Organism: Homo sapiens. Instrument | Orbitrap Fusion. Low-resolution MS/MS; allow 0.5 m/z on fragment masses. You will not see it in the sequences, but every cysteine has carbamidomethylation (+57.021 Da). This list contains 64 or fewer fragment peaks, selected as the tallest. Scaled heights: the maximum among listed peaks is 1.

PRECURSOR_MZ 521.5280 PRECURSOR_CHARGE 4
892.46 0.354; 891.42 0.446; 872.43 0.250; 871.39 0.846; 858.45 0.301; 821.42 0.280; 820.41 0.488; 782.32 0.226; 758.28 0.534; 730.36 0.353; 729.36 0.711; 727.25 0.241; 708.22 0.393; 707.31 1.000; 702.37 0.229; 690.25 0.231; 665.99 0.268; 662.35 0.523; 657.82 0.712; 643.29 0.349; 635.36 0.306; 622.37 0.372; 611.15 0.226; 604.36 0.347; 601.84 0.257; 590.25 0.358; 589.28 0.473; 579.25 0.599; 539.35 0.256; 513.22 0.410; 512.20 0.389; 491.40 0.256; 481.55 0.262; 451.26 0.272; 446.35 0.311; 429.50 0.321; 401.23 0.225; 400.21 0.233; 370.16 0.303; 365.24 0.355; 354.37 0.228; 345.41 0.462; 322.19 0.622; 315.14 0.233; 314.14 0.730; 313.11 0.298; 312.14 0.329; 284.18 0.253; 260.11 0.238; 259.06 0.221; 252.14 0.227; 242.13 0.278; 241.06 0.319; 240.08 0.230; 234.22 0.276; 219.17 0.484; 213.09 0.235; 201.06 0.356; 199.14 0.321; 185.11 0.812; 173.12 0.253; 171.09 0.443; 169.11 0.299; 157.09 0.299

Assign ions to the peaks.
185.11 is y1 +R[+10.0083], 322.19 is y2 +H, 451.26 is y3 +E, 579.25 is y4 +Q, 707.31 is y5 +Q, 354.37 is y5(2+), 820.41 is y6 +I, 891.42 is y7 +A, 611.15 is y10(2+) +EEA, 782.32 is y13(2+) +TLQ, 622.37 is b6, 690.25 is y5-17, 601.84 is y10-18(2+), 604.36 is b6-18, 708.22 is y5+i, 821.42 is y6+i

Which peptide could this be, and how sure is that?
AK[+8.0142]LEATLQEEAAIQQEHR[+10.0083] - 0.99

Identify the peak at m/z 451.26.
m/z 451.26 represents y3, namely the last 3 residues (EHR), charge 1+.

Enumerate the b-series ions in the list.
b6.

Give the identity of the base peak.
Peak m/z 707.31 -> y5: the last 5 residues (QQEHR), charge 1+.

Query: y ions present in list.
y1, y2, y3, y4, y5, y6, y7, y10 and y13.